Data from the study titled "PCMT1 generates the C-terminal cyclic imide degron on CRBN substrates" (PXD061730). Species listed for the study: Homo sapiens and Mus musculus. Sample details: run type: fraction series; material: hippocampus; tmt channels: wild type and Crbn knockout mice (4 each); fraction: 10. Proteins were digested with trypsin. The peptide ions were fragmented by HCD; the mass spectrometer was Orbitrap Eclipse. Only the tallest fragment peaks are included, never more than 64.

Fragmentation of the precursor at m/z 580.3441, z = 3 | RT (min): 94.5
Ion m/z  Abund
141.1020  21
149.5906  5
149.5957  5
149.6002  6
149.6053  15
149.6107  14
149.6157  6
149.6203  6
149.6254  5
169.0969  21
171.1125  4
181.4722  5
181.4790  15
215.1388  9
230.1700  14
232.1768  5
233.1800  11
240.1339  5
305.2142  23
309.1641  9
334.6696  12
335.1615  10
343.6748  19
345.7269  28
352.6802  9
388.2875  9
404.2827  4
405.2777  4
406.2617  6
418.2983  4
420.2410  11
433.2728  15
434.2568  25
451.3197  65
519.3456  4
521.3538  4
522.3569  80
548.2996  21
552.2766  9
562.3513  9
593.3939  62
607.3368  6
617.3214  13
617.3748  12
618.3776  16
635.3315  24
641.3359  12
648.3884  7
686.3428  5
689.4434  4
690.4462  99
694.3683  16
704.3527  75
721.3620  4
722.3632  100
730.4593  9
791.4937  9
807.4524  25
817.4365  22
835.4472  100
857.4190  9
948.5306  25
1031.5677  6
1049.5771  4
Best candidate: (tmtpro)-ENSSLLTPAAK(tmtpro)
How sure: 99%
Formula: C64[13C]14H133N15[15N]4O24; Error: -1.0 ppm; Share of listed intensity explained: 73%; Organism: Mus musculus; Measured neutral mass: 1738.010 Da; Order taken from the database: none
Fragment assignments: 722.3632 -> b(4), 835.4472 -> b(5), 690.4462 -> y(4), 522.3569 -> y(2), 704.3527 -> b(4)-H2O, 451.3197 -> y(1), 593.3939 -> y(3), 345.7269 -> y(4)^2+, 434.2568 -> b(1), 948.5306 -> b(6), 807.4524 -> a(5), 635.3315 -> b(3), 305.2142 -> whole tag, 817.4365 -> b(5)-H2O, 141.1020 -> internal-PA-CO, 169.0969 -> internal-PA, 548.2996 -> b(2), 694.3683 -> a(4), 617.3214 -> b(3)-H2O, 215.1388 -> internal-LT, 791.4937 -> y(5), 406.2617 -> a(1), 607.3368 -> a(3), 1031.5677 -> b(7)-H2O, 240.1339 -> internal-PAA, 1049.5771 -> b(7)